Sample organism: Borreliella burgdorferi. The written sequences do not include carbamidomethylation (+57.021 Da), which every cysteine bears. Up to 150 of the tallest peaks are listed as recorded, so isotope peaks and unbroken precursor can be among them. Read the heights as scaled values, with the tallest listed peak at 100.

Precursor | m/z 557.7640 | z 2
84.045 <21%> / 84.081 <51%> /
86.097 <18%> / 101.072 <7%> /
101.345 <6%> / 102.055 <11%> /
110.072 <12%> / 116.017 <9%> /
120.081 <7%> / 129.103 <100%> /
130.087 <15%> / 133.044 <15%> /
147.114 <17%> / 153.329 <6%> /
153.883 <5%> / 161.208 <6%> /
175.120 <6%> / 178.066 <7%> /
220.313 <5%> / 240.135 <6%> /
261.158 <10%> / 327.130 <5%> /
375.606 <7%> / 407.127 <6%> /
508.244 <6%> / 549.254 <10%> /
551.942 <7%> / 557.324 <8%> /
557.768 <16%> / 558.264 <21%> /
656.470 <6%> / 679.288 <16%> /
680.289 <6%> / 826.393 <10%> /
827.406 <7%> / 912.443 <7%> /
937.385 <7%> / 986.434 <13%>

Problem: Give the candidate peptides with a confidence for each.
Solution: {"KCSETFTNK": "99%"}

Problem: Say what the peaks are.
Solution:
  147.114 y1
  261.158 y2
  826.393 y7
  986.434 y8
  129.103 y1-H2O
  130.087 y1-NH3
  549.254 p-NH3 2+
  557.768 p 2+
  84.045 imm(E-H2O)
  84.081 imm(K-NH3)
  102.055 imm(E)
  120.081 imm(F)
  133.044 imm(C(cam))
  558.264 p 2+ iso1
  827.406 y7 iso1

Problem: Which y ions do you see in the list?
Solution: y1, y2, y7 and y8.

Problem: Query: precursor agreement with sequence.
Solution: We calculate m/z 557.7635, so the error is +0.9 ppm.

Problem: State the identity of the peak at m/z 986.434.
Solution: What appears at m/z 986.434 is y8, namely the last 8 residues (CSETFTNK), charge 1+.